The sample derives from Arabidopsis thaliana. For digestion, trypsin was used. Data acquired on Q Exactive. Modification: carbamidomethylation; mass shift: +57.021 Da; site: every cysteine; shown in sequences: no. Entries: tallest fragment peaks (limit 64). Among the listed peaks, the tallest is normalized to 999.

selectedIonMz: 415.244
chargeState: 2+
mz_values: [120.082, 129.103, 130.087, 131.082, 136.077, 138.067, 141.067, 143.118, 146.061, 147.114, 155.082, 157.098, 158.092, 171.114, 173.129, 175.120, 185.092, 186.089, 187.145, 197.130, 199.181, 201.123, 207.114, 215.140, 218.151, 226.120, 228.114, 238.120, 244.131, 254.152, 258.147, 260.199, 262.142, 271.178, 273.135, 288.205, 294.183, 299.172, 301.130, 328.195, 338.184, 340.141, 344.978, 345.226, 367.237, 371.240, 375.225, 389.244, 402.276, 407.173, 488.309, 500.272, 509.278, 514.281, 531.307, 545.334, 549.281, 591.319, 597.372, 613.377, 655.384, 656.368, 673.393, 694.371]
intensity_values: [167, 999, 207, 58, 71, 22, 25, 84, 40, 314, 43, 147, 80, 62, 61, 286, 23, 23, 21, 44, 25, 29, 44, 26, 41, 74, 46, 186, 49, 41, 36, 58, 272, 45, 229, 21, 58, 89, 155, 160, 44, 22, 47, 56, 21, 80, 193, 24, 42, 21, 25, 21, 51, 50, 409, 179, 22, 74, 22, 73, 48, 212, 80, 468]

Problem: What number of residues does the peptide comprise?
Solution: A total of 8 residues.

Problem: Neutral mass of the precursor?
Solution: 828.473 Da, which is the difference m/z − 1.00728 multiplied by 2.

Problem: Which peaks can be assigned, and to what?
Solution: 129.103 (a2) | 130.087 (y1-NH3) | 143.118 (int GI-CO) | 147.114 (y1) | 157.098 (b2) | 158.092 (int QG-CO) | 171.114 (int GI) | 186.089 (int QG) | 244.131 (y2-H2O) | 262.142 (y2) | 299.172 (int QGI) | 328.195 (y6-H2O^2+) | 375.225 (y3) | 488.309 (y4) | 545.334 (y5) | 655.384 (y6-H2O) | 656.368 (y6-NH3) | 673.393 (y6)

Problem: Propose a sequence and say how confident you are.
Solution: GVQGIIDK
P(correct): 99%

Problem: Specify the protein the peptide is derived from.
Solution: Bifunctional L-3-cyanoalanine synthase/cysteine synthase D1 (CYSD1, Q9S6Z7), residues 127 to 134 (not unique: other genes encoding it, 1).

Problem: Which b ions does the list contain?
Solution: b2.

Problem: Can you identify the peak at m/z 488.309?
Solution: The m/z 488.309 peak is y4, meaning the last 4 residues (IIDK), charge 1+.